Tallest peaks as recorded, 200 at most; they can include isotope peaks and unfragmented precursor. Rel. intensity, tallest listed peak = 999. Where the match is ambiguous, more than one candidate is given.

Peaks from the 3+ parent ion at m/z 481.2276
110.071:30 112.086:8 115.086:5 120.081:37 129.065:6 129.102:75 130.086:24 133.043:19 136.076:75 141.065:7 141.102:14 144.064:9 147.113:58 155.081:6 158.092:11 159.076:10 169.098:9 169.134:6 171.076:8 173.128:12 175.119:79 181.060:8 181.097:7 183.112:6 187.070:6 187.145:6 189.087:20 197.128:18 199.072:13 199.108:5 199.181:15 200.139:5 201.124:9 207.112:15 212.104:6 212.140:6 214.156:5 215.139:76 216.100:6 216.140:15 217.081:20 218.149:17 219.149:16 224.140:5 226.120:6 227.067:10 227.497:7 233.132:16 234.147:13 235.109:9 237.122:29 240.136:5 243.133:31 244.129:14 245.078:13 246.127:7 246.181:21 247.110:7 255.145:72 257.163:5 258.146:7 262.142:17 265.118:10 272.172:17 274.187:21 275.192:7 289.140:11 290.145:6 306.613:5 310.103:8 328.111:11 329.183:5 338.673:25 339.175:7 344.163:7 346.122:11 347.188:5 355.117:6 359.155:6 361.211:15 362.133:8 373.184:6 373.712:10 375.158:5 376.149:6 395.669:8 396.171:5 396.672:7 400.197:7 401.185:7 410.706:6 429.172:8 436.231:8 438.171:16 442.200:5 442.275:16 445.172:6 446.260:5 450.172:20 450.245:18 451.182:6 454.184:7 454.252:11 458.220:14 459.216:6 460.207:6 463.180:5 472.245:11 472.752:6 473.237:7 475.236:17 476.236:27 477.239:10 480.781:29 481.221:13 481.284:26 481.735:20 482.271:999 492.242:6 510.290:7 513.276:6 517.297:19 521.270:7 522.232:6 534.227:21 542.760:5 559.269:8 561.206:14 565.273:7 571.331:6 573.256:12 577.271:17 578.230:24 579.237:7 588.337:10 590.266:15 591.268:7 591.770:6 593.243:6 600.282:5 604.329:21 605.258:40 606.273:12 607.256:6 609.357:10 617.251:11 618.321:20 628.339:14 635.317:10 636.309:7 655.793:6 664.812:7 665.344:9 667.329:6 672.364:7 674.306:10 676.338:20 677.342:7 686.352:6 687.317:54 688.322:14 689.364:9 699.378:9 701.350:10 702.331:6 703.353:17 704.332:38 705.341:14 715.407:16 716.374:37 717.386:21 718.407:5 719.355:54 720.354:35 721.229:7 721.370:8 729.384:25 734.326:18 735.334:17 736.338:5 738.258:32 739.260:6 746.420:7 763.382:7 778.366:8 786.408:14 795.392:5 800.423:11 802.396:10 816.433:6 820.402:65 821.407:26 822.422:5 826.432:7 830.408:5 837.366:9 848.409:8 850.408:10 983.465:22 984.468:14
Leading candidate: LEDTYTN(deam)KDVDK (99%)
Modifications: deamidation on N7
Chemical formula: C61H96N14O26
Error: -0.7 ppm
Matched intensity: 20%
Source protein: Hydroxymethylglutaryl-CoA synthase, mitochondrial (HMGCS2, Q2KIE6)
Organism: Bos taurus
What each peak is: y1-H2O at 129.102, y1-NH3 at 130.086, Y immonium at 136.076, y1 at 147.113, a2 at 215.139, a2 13C at 216.140, b2 at 243.133, y2-H2O at 244.129, y2 at 262.142, int. EDT-H2O at 328.111, int. EDT at 346.122, int. N(deam)KD at 359.155, y3 at 361.211, y7^2+ at 410.706, y4-H2O at 458.220, int. TN(deam)KD at 460.207, y4 at 476.236, y4 13C at 477.239, y8^2+ at 492.242, y9^2+ at 542.760, y10^2+ at 600.282, y5 at 604.329, y11-H2O^2+ at 655.793, y6-H2O at 701.350, y6-NH3 at 702.331, y6 at 719.355, y6 13C at 720.354, y7-H2O at 802.396, y7 at 820.402, y7 13C at 821.407, y8 at 983.465, y8 13C at 984.468

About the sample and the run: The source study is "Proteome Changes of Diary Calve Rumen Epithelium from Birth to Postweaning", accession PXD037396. organism=Bos taurus. Sample conditions: strain: Holstein; material: rumen epithelium. The digest was prepared with trypsin. The peptide ions were fragmented by HCD; the mass spectrometer was Q Exactive HF.